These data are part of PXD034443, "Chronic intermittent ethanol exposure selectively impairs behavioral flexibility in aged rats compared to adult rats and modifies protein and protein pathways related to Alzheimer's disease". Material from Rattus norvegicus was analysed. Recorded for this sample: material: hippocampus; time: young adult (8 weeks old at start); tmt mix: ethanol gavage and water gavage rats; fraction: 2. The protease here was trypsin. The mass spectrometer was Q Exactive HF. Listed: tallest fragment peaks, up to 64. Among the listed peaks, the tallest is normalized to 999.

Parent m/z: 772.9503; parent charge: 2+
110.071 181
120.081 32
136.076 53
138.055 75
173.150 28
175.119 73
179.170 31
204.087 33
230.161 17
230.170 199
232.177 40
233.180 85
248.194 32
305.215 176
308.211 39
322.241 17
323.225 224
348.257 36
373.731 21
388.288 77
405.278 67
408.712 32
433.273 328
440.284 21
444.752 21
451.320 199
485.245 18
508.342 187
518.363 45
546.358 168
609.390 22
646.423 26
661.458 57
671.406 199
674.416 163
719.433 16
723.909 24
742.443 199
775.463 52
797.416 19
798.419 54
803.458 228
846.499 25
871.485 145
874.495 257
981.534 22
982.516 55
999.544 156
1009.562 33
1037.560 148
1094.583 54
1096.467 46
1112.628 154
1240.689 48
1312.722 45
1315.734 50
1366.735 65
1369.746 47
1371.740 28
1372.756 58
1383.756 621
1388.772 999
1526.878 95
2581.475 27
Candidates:
#1 (+304.21)-QIQEAYGK(+304.21) | 99%
PTMs: a TMTpro tag on the N-terminus and a TMTpro tag on K8; Calculated monoisotopic mass: 1543.8855 Da; Explained intensity: 46%; From protein: Inhibitor of growth protein (Ing4, A0A8J8YN55); Observed mass: 1543.886 Da
Fragment annotation: 136.076 -> Imm-Y, 305.215 -> intact tag, 405.278 -> a1, 433.273 -> b1, 451.320 -> y1, 508.342 -> y2, 518.363 -> a2, 546.358 -> b2, 646.423 -> a3, 671.406 -> y3, 674.416 -> b3, 742.443 -> y4, 775.463 -> a4, 803.458 -> b4, 846.499 -> a5, 871.485 -> y5, 874.495 -> b5, 981.534 -> y6-H2O, 982.516 -> y6-NH3, 999.544 -> y6, 1009.562 -> a6, 1037.560 -> b6, 1094.583 -> b7, 1112.628 -> y7